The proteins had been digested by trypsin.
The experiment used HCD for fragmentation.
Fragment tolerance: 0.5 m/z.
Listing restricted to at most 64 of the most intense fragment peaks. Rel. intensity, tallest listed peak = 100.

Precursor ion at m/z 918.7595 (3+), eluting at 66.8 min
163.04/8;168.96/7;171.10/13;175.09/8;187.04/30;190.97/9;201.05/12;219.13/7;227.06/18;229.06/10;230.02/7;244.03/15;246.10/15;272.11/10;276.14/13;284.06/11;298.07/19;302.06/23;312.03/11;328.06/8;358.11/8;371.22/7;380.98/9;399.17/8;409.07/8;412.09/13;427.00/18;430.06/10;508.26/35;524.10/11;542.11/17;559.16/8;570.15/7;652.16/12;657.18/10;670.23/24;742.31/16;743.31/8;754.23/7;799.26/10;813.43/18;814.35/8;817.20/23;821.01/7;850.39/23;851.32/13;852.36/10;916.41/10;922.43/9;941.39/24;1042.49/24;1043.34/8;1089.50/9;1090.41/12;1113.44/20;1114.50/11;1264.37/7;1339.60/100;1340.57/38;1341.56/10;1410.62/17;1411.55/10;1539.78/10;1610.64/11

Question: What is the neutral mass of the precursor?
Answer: 2753.257 Da, i.e. (m/z − 1.00728) × 3.

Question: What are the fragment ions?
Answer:
m/z 175.09: y1
m/z 298.07: b3
m/z 312.03: y2
m/z 328.06: y5++
m/z 409.07: b4-H2O
m/z 427.00: b4
m/z 508.26: y4
m/z 524.10: b5-H2O
m/z 542.11: b5
m/z 652.16: b6-H2O
m/z 670.23: b6 or y12++
m/z 742.31: y6
m/z 743.31: y6 iso1
m/z 799.26: b7-H2O
m/z 813.43: y7
m/z 814.35: y7 iso1
m/z 817.20: b7
m/z 916.41: b8
m/z 941.39: y8
m/z 1042.49: y9
m/z 1043.34: y9 iso1
m/z 1113.44: y10
m/z 1114.50: y10 iso1
m/z 1339.60: y12
m/z 1340.57: y12 iso1
m/z 1410.62: y13
m/z 1411.55: y13 iso1
m/z 1539.78: y14
m/z 1610.64: y15

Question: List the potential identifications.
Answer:
#1 (pyro)-QEGEDQFVEVAEAPEATQASFPVHR, probability 99%

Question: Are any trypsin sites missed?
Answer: Zero.

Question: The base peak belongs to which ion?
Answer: The peak at m/z 1339.60 is assigned to y12, which represents the last 12 residues (PEATQASFPVHR), charge 1+.

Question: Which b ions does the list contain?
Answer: b3, b4, b5, b7 and b8.

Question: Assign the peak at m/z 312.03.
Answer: Peak at m/z 312.03, assigned y2: the last 2 residues (HR), charge 1+.